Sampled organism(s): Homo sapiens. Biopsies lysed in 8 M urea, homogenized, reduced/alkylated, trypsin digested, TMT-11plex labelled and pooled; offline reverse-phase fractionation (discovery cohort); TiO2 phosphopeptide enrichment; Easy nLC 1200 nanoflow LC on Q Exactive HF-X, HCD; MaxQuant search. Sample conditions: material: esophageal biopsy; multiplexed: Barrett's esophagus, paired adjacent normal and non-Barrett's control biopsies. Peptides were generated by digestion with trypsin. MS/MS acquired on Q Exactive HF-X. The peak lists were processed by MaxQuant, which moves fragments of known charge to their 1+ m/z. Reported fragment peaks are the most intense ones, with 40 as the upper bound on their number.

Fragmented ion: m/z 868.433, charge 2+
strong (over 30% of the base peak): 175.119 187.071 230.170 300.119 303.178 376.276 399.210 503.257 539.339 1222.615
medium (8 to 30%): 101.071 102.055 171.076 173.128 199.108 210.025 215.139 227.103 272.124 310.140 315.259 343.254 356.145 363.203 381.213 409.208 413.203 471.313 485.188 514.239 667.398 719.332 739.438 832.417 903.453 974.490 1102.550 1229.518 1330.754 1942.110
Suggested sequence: (ac)-AGELTPEEEAQYK(tmt) [99%]
Formula: C73[13C]4H119N16[15N]O28 | Matched intensity: 44% | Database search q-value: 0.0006 | Protein match: Calmodulin-like protein 5 (CALML5, Q9NZT1) | Organism: Homo sapiens | Order taken from the database: A1-G2, P6-A10
Matched peaks:
101.071,imm. Q
102.055,imm. E
171.076,b2
230.170,whole tag
272.124,a3
300.119,b3
356.145,PEE internal
376.276,y1
413.203,b4
485.188,PEEE internal
539.339,y2
667.398,y3
1222.615,y8